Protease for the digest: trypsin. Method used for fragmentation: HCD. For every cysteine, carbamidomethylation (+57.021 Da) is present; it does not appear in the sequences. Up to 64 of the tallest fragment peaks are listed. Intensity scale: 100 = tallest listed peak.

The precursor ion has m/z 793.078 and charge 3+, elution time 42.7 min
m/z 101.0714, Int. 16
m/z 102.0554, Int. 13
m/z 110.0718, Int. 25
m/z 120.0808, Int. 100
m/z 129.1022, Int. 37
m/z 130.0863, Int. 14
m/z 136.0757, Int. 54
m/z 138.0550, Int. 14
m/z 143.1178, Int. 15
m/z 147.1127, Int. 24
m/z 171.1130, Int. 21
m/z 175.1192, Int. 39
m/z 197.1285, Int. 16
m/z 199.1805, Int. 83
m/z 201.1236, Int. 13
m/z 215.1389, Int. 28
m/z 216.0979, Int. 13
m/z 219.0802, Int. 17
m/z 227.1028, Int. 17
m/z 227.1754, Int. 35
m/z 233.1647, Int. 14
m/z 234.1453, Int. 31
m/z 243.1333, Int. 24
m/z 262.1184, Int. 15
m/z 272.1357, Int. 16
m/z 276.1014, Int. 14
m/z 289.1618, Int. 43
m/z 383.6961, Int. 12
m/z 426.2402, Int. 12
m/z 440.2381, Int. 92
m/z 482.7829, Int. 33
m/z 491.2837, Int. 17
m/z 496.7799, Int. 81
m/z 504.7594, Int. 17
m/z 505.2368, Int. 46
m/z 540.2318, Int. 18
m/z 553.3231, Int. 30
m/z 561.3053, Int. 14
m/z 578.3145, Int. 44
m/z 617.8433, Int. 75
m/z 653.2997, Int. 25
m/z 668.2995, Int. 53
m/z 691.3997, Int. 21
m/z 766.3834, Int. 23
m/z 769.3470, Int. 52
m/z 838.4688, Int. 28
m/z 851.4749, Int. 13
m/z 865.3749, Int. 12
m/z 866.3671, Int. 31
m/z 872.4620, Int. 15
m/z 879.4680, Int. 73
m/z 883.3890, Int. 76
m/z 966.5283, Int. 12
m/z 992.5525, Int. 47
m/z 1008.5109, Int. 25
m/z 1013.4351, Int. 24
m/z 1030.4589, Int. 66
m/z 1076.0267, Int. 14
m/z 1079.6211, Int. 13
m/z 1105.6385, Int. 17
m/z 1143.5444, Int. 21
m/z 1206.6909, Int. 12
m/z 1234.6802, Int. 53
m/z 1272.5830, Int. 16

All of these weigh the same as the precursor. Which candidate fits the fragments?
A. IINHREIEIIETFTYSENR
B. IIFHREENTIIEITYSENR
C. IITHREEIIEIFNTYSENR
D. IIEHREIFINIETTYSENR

Option C.

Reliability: 99%
Peak identities: 102.0554 (imm(E)), 110.0718 (imm(H)), 120.0808 (imm(F)), 136.0757 (imm(Y)), 175.1192 (y1), 197.1285 (internal IT-H2O), 199.1805 (a2), 215.1389 (internal IT), 216.0979 (internal NT), 227.1754 (b2), 243.1333 (internal EI), 262.1184 (internal FN), 272.1357 (y2-NH3), 289.1618 (y2), 440.2381 (b7^2), 496.7799 (b8^2), 505.2368 (y4), 553.3231 (b9^2), 617.8433 (b10^2), 668.2995 (y5), 769.3470 (y6), 851.4749 (a7), 865.3749 (y7-H2O), 866.3671 (y7-NH3), 879.4680 (b7), 883.3890 (y7), 992.5525 (b8), 1013.4351 (y8-NH3), 1030.4589 (y8), 1076.0267 (y17^2), 1105.6385 (b9), 1143.5444 (y9), 1206.6909 (a10), 1234.6802 (b10), 1272.5830 (y10)